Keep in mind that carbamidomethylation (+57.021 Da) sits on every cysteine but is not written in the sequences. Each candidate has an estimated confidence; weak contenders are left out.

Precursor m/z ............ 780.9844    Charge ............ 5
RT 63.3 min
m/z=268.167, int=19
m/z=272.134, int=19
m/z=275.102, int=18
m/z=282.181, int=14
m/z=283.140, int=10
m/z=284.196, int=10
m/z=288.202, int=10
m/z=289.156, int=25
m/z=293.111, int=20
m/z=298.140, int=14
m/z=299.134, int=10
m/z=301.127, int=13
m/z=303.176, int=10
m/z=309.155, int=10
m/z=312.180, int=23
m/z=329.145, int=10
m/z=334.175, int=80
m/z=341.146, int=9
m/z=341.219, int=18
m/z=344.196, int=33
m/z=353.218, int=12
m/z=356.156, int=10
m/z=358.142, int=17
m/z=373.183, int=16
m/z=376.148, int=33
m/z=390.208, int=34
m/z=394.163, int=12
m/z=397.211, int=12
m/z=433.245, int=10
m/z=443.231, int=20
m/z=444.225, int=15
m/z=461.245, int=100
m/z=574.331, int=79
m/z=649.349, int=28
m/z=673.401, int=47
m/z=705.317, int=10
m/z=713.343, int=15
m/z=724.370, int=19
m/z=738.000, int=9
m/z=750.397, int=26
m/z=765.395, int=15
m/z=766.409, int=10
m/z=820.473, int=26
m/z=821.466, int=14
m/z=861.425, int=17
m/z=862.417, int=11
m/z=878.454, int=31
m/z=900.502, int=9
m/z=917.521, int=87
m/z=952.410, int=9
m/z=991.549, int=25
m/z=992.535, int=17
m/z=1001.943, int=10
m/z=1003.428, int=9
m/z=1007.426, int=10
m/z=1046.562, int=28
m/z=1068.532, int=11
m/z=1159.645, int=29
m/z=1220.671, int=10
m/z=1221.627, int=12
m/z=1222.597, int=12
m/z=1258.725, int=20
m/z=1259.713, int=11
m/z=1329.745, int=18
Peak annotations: y(3) +TNR 390.208; y(4) +A 461.245; y(5) +I 574.331; y(6) +V 673.401; y(7) +F 820.473; y(8) +P 917.521; y(9) +E 1046.562; y(10) +I 1159.645; y(11) +V 1258.725; y(12) +A 1329.745; b(3) +AYV 334.175; b(4) +V 433.245; y(2)-17 272.134; y(3)-17 373.183; y(4)-18 443.231; y(4)-17 444.225; y(8)-17 900.502; b(16)-17(2+) 952.410; internal AVI 284.196; internal YH 301.127; internal VND 329.145; internal PFV 344.196
Best match: AYVVVNDSCYHQLM(ox)SHWLNTHAVIEPFVIATNR
Certainty: 90%
Modified residues: oxidation on M14 | Molecular formula: C175H262N48O50S2 | Calculated mass: 3899.8876 Da | Error: -0.5 ppm | Bond coverage: 12 of 32 | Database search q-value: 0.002 | Residues the ladder does not order: A1-V3, V5-H21, T31-R33

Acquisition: Digestion: trypsin. Fragmentation = HCD.